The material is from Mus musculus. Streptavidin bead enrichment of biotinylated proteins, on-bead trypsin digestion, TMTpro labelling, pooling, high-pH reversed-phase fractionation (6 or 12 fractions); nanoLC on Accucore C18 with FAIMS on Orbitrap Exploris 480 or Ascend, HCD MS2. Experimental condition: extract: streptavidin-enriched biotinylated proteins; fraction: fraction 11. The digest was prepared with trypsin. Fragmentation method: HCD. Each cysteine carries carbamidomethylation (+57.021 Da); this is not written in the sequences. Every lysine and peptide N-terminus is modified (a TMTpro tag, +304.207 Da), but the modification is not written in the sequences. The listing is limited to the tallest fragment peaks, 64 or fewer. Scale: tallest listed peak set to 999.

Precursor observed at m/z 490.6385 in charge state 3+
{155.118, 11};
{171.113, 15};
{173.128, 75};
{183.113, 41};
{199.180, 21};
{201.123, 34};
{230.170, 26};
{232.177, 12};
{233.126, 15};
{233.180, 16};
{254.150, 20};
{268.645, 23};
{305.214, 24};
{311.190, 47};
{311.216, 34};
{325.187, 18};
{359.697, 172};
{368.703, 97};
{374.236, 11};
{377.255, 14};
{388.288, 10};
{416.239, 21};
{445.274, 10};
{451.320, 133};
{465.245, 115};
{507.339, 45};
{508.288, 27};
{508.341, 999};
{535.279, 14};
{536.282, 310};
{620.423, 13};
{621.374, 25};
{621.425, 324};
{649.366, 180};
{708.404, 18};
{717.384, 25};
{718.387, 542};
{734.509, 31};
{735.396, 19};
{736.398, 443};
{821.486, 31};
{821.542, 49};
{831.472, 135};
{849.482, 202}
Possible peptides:
  CAISILGK, confident
Modifications: only the fixed ones
Molecular formula: C53[13C]14H118N12[15N]4O17S
Calculated mass: 1468.8933 Da
Explained intensity: 85%
Cleavages seen: 7 of 7
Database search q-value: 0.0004
Protein: L-lactate dehydrogenase B chain (Ldhb, P16125)
Location: 36-43
Observed mass: 1468.894 Da
Termini: one end was not made by the enzyme
Residues the ladder does not order: none
Annotation: 171.113 = LG internal | 173.128 = IS-CO internal | 183.113 = IS-H2O internal | 201.123 = IS internal | 305.214 = intact tag | 311.216 = y3 2+ | 451.320 = y1 | 465.245 = b1 | 508.288 = a2 | 508.341 = y2 | 536.282 = b2 | 621.374 = a3 | 621.425 = y3 | 649.366 = b3 | 708.404 = a4 | 718.387 = b4-H2O | 734.509 = y4 | 736.398 = b4 | 821.486 = a5 | 821.542 = y5 | 831.472 = b5-H2O | 849.482 = b5